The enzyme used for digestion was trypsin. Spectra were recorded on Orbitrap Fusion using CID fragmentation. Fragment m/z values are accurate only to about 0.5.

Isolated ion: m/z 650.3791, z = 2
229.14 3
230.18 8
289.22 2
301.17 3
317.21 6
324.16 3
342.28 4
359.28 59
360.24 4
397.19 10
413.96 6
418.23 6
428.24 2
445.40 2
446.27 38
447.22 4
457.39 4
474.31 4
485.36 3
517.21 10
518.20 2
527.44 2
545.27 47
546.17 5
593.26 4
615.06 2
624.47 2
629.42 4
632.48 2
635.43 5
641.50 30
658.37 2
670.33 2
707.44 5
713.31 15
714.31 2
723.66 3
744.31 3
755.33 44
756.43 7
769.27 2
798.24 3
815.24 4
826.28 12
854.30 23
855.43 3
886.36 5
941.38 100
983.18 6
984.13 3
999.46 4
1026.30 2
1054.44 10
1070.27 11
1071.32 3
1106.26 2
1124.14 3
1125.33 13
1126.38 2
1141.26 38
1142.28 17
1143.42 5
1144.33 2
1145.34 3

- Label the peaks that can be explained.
  y3: 359.28
y4: 474.31
y7: 755.33
y8: 854.30
b1: 317.21
b2: 446.27
b3: 545.27
b5: 713.31
b6: 826.28
b7: 941.38
b8: 1054.44
b9: 1125.33
a1: 289.22
a2: 418.23
a3: 517.21
precursor-H2O^2: 641.50
y3+i: 360.24
b2+i: 447.22
b3+i: 546.17
b5+i: 714.31
y7+i: 756.43
y8+i: 855.43
b9+i: 1126.38

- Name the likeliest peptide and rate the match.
  [TMT6plex]-SEVPAIDLAR, probability 0.99

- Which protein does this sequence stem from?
  Pancreatic secretory granule membrane major glycoprotein GP2 (GP2, P55259), residues 484 to 493.